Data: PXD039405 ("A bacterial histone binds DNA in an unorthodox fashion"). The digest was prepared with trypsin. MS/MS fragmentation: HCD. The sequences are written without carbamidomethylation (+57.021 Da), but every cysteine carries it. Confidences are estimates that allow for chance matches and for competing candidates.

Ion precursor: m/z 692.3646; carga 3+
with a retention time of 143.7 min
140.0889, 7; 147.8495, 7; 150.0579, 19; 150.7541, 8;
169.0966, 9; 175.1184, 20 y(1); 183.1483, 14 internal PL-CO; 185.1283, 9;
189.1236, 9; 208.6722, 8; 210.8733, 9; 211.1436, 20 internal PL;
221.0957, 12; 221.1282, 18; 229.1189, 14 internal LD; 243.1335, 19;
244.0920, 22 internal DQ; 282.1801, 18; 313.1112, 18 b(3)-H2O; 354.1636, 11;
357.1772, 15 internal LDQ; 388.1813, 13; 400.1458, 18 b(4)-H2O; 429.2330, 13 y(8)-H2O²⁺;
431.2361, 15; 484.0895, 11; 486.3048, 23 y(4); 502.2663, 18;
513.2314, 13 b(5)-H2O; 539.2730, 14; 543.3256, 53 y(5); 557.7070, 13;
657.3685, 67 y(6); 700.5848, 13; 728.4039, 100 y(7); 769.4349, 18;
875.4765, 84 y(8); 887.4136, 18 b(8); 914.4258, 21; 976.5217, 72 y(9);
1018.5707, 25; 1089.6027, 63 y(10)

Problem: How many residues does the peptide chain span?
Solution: The peptide has 19 residues.

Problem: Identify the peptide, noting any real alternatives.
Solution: DSQSLLDQVITFANGPLTR
Est. probability: 99%

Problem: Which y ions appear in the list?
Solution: y1, y4, y5, y6, y7, y8, y9 and y10.

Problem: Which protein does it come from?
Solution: DNA polymerase III subunit gamma/tau (dnaX, A0A1Z3N453, Bdellovibrio bacteriovorus), residues 216 to 234.

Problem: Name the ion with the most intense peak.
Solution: m/z 728.4039 corresponds to y(7), i.e. the last 7 residues (ANGPLTR), charge 1+.

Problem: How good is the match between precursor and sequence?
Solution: m/z (calc) = 692.3638; error = +1.2 ppm.